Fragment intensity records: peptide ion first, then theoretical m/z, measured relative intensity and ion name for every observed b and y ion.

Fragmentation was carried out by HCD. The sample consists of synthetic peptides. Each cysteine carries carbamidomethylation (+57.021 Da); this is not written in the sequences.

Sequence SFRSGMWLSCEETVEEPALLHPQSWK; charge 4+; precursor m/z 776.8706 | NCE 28
147.113 17 y1
333.192 8 y2
391.209 8 b3
420.224 6 y3
426.695 24 b7^2
483.237 38 b8^2
526.753 15 b9^2
535.262 9 b5
548.283 6 y4
588.830 100 y10^2
645.336 72 y5
653.351 36 y11^2
666.303 37 b6
671.289 9 b11^2
684.995 18 y17^3
717.872 81 y12^2
735.811 11 b12^2
767.407 71 y13^2
782.394 39 y6
786.334 11 b13^2
817.930 66 y14^2
852.382 84 b7
882.452 56 y15^2
895.478 22 y7
946.973 28 y16^2
965.466 85 b8
1008.562 17 y8
1052.498 38 b9
1070.504 37 y18^2
1176.652 62 y10
1212.529 11 b10
1434.738 10 y12

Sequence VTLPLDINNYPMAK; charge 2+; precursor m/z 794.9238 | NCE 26
147.113 2 y1
201.123 6 b2
218.150 2 y2
349.190 1 y3
411.260 3 b4
446.243 13 y4
524.344 1 b5
609.307 3 y5
638.324 100 y11^2
694.866 32 y12^2
723.349 2 y6
745.390 1 y13^2
837.392 10 y7
950.476 7 y8
1065.503 14 y9
1143.604 2 b10
1178.587 5 y10
1275.640 38 y11
1388.724 2 y12

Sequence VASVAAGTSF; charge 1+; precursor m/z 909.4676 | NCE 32
166.086 9 y1
171.113 35 b2
253.118 34 y2
258.145 100 b3
354.166 7 y3
357.213 24 b4
428.250 28 b5
482.225 10 y5
499.287 9 b6
553.262 16 y6

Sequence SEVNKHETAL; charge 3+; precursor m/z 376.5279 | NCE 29
132.102 100 y1
203.139 13 y2
217.082 86 b2
348.177 13 b6^2
406.717 17 y7^2
412.698 28 b7^2
456.251 54 y8^2
463.222 31 b8^2
498.741 20 b9^2
520.772 16 y9^2
812.426 16 y7

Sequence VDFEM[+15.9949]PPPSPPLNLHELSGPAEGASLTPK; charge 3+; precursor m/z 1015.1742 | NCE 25
147.113 2 y1
215.103 1 b2
244.166 6 y2
345.213 2 y3
362.171 4 b3
491.214 13 b4
638.249 38 b5
673.388 2 y7
735.302 6 b6
747.383 3 y15^2
832.355 2 b7
844.411 2 b15^2
970.520 3 y10
1014.542 21 y20^2
1027.542 4 y11
1037.501 2 b19^2
1106.584 8 y22^2
1114.574 5 y12
1155.110 25 y23^2
1203.637 100 y24^2
1227.658 3 y13
1277.155 3 y25^2
1356.701 2 y14

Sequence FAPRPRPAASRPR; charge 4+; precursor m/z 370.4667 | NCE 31
175.119 72 y1
219.113 31 b2
272.172 62 y2
336.533 32 y9^3
363.214 55 b6^2
377.720 56 y7^2
403.232 21 b11^3
420.918 100 y11^3
435.583 20 b12^3
444.597 30 y12^3
504.297 20 y9^2

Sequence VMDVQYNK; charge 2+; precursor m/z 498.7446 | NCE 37
147.113 28 y1
231.116 25 b2
261.156 79 y2
346.143 49 b3
424.219 100 y3
552.278 27 y4
651.346 41 y5
766.373 84 y6
897.413 35 y7